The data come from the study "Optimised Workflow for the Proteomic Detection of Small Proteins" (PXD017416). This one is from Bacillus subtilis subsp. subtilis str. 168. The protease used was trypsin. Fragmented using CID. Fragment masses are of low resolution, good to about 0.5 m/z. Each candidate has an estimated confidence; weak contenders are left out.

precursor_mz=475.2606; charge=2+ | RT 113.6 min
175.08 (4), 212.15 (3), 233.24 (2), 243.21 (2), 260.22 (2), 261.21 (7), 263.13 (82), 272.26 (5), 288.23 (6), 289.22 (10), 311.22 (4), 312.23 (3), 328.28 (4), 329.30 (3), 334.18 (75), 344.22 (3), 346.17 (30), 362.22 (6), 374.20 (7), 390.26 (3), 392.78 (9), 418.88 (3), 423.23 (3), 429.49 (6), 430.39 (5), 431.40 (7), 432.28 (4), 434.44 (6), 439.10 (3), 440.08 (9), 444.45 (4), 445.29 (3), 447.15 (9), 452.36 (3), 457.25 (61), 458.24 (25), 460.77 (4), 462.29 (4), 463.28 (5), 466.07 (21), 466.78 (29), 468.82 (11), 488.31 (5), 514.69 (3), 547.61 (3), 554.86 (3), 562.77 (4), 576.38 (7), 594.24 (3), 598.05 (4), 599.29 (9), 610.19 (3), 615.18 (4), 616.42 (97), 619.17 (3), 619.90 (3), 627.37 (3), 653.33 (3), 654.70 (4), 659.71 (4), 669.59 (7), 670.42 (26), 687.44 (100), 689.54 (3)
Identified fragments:
263.13  y2 +PF
334.18  y3 +A
462.29  y4 +Q
576.38  y5 +N
261.21  b2 +IF
374.20  b3 +L
488.31  b4 +N
616.42  b5 +Q
687.44  b6 +A
243.21  b2-H2O
599.29  b5-NH3
670.42  b6-NH3
233.24  a2
346.17  a3
466.07  p-H2O 2+
Suggested sequence: IFLNQAPF (prob. 99%)
Modified residues: none | Precursor error: -0.3 ppm | Bonds covered: 5 of 7 | Species: Bacillus subtilis | Specificity: one end was not made by the enzyme